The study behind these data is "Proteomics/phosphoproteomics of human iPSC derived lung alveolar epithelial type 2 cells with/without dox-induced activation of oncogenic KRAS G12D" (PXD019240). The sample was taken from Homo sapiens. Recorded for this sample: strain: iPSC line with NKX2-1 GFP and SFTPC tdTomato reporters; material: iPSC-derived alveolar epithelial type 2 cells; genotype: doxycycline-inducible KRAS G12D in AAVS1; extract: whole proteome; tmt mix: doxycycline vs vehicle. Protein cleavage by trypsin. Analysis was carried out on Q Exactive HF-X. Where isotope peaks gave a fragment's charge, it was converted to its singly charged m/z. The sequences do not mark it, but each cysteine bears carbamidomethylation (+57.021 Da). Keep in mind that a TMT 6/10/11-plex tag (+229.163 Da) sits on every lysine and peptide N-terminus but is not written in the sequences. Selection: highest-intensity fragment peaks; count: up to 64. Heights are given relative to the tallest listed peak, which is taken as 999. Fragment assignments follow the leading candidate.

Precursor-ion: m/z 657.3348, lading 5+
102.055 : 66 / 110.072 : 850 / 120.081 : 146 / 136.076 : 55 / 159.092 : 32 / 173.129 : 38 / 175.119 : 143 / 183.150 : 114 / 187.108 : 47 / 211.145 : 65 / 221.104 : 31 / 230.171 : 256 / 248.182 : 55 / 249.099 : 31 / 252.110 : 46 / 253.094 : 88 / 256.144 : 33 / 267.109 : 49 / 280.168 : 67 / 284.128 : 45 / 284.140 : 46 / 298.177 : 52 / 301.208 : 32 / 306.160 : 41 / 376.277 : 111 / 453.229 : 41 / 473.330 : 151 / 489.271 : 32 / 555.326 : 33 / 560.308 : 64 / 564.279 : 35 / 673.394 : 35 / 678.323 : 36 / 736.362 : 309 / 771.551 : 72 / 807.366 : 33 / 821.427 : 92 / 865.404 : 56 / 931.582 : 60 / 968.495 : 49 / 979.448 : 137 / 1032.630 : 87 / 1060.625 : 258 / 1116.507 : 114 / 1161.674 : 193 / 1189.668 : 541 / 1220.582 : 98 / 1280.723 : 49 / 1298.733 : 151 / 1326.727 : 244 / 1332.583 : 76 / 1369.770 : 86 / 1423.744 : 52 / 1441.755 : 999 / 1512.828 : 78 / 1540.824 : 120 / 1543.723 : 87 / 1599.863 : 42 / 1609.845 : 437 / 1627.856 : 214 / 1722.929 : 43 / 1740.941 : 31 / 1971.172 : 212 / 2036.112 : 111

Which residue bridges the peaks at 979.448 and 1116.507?
The two peaks differ by 137.059; this matches histidine (H), residue mass 137.059.

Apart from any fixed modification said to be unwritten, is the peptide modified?
None to report.

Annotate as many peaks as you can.
175.119 y1 | 306.160 y2 | 453.229 y3 | 736.362 y5 | 865.404 y6 | 979.448 y7 | 1116.507 y8 | 1332.583 y10 | 301.208 b1 | 771.551 b3 | 931.582 b4 | 1060.625 b5 | 1189.668 b6 | 1326.727 b7 | 1441.755 b8 | 1540.824 b9 | 1627.856 b10 | 1740.941 b11 | 1423.744 b8-H2O | 1609.845 b10-H2O | 1722.929 b11-H2O | 1032.630 a5 | 1161.674 a6 | 1298.733 a7 | 1512.828 a9 | 1599.863 a10 | 183.150 LP-CO internal | 187.108 VS internal | 211.145 LP internal | 249.099 EH-H2O internal | 252.110 HN internal | 253.094 HD internal | 256.144 PW-CO internal | 267.109 EH internal | 280.168 SLP-H2O internal | 284.140 PW internal | 298.177 SLP internal | 564.279 PLSEH internal | 678.323 PLSEHN internal | 102.055 imm E | 110.072 imm H | 120.081 imm F | 159.092 imm W | 230.171 cleaved tag

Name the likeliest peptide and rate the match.
* ALKCEEHDVSLPLSEHNEPWFMR (near certain)